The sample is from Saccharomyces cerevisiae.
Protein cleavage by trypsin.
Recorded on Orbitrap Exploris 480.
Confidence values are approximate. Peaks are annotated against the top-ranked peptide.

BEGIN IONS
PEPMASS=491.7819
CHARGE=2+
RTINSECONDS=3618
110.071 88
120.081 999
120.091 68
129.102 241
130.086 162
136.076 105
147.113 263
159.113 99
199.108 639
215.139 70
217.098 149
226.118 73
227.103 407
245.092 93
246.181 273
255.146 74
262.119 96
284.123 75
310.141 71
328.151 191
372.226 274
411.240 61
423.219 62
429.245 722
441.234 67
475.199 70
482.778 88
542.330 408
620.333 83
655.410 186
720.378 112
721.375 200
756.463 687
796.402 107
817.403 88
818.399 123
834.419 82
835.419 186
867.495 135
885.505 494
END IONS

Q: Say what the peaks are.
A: [(147.113, "y1 +K"), (372.226, "y4 +PGA"), (429.245, "y5 +G"), (542.330, "y6 +I"), (655.410, "y7 +L"), (756.463, "y8 +T"), (885.505, "y9 +E"), (227.103, "b2 +PE"), (328.151, "b3 +T"), (441.234, "b4 +L"), (129.102, "y1-H2O"), (130.086, "y1-NH3"), (867.495, "y9-H2O"), (310.141, "b3-H2O"), (423.219, "b4-H2O"), (199.108, "a2"), (482.778, "precursor-H2O^2+"), (215.139, "internal TL"), (226.118, "internal PGA")]

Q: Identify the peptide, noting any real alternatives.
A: PETLIGPGAK
Confidence: secure